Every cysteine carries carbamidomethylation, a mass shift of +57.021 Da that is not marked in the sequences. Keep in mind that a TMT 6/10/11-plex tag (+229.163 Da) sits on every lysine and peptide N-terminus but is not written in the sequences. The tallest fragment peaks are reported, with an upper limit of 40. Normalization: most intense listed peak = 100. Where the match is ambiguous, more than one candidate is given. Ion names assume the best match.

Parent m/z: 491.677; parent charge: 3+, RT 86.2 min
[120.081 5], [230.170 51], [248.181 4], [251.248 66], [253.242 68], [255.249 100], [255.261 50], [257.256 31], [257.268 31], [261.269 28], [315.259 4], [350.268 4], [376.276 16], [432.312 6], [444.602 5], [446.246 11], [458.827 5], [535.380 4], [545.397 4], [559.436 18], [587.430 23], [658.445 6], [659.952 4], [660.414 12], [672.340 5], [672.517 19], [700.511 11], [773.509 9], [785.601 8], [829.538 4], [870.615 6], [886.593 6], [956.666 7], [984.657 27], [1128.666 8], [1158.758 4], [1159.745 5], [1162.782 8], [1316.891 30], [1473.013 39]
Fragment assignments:
y1 +K	376.276
y4 +GNI	660.414
y5 +L	773.509
y6 +L	886.593
b1 +K	587.430
b2 +L	700.511
b4 +LG	870.615
b5 +N	984.657
a1	559.436
a2	672.517
a3	785.601
a5	956.666
prec	1473.013
whole tag	230.170
Leading candidate: KLLGNIK 0.65 / KILGNIK 0.30

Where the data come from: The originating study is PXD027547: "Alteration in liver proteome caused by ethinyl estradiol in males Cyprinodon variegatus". organism=Cyprinodon variegatus. Enzyme used for proteolysis: trypsin. Data were collected on LTQ Orbitrap Elite.